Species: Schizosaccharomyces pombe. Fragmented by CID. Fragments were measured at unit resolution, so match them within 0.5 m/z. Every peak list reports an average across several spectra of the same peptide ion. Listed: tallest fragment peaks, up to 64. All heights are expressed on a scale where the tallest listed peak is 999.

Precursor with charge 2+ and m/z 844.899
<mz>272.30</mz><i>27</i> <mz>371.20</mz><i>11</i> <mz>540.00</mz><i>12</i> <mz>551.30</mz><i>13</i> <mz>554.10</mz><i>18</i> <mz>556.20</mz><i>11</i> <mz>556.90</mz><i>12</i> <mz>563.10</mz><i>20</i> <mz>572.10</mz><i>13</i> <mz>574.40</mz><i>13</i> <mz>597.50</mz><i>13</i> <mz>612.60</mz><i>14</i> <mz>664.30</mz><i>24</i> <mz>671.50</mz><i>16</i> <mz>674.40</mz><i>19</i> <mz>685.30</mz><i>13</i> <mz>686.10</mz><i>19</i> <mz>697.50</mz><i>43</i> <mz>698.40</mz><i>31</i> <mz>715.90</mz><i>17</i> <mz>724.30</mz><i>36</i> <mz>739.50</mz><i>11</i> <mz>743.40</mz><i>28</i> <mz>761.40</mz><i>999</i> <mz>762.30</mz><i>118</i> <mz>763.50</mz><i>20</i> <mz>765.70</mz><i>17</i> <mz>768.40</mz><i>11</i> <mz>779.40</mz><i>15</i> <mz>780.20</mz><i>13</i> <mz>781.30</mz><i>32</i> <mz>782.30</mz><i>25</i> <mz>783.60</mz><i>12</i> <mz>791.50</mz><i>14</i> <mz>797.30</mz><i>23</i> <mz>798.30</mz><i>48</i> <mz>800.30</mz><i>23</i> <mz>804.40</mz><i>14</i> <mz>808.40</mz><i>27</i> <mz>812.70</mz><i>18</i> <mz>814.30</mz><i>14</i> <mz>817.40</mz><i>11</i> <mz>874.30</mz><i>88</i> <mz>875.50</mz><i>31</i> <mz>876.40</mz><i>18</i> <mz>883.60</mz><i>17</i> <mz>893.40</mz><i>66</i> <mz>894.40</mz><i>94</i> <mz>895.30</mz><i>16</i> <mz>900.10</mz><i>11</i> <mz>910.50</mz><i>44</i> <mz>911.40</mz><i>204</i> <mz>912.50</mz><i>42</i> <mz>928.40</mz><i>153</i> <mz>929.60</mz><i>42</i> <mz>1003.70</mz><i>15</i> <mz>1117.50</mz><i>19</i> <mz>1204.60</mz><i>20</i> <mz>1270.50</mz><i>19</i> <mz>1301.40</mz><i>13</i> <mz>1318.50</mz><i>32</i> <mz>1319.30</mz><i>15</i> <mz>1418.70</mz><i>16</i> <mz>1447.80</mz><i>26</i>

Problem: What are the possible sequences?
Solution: {"IQENSNEIPTGSM[Oxidation]PR": "very strong, 99%"}

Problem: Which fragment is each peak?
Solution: 272.30 y2; 563.10 y5; 664.30 y6; 724.30 y13++; 743.40 y7-H2O; 761.40 y7; 762.30 y7 isotope; 797.30 b7-H2O; 798.30 b7-NH3; 874.30 y8; 910.50 b8-H2O; 911.40 b8-NH3; 912.50 b8-NH3 isotope; 928.40 b8; 929.60 b8 isotope; 1318.50 y12; 1319.30 y12 isotope; 1447.80 y13

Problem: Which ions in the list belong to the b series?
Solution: b8.